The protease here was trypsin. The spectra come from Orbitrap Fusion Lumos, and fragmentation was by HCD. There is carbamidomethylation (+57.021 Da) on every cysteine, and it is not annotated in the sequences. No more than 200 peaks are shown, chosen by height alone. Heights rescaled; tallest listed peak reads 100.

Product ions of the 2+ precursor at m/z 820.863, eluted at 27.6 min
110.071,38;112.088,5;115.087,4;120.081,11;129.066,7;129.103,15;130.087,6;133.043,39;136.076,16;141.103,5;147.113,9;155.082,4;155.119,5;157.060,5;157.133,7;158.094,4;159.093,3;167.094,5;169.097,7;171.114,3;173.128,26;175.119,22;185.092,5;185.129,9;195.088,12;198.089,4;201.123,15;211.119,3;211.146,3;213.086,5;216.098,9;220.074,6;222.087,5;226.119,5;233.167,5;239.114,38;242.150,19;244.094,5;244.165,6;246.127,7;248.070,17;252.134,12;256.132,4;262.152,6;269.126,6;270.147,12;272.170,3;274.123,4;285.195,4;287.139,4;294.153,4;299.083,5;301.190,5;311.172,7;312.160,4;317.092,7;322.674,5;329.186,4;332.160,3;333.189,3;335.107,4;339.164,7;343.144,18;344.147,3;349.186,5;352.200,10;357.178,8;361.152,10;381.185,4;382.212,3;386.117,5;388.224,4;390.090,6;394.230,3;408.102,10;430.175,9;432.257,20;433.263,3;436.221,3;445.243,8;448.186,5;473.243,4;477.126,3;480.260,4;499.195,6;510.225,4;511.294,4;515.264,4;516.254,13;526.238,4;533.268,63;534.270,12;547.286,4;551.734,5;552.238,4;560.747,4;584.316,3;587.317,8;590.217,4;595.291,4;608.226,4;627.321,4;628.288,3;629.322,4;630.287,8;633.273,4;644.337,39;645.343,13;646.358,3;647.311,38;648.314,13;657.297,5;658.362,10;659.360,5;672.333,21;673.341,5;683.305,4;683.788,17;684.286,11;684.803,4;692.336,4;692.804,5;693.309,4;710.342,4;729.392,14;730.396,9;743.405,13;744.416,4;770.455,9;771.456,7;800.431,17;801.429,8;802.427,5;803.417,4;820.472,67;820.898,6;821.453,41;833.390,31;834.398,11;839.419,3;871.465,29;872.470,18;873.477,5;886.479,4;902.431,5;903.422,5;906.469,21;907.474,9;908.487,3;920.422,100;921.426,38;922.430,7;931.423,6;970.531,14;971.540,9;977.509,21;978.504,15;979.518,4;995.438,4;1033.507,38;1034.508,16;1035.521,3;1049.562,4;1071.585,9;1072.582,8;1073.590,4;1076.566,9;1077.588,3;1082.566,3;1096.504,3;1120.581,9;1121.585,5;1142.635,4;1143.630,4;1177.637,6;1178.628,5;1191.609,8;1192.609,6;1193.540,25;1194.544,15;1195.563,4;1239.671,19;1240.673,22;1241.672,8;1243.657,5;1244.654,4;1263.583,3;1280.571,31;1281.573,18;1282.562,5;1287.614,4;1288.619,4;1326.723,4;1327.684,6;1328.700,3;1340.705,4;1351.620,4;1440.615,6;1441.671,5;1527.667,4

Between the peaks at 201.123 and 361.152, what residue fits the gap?
Observed 160.029, residue mass 160.031, matched to cysteine (C) with carbamidomethylation.

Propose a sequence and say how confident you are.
{"LSCSCISWNPSSSR": 0.99}

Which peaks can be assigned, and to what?
y8	920.422
y5	533.268
immonium C(cam)	133.043
y9	1033.507
y8+i	921.426
y6	647.311
y11	1280.571
y7	833.390
a2	173.128
y10	1193.540
y1	175.119
b3-H2O	343.144
y11+i	1281.573
y9+i	1034.508
y10+i	1194.544
b2	201.123
y6+i	648.314
y5+i	534.270
y7+i	834.398
b3	361.152
internal CSC	408.102
b4-H2O	430.175
y6-NH3	630.287
y8+2i	922.430
y2	262.152
internal CSC-H2O	390.090
b4	448.186
y3	349.186
immonium R-NH3	112.088
y1-NH3	158.094
b3-H2O+i	344.147
immonium W	159.093
y3-NH3	332.160
Probably co-isolated: THIQDNHDGTYTVAYVPDVTGR, 3+, precursor 820.39. Ions: b2 239.114, y3 333.189, b3 352.200, y4 432.257, b4 480.260, y5 547.286, y6 644.337, y7 743.405, y8 906.469, y9 977.509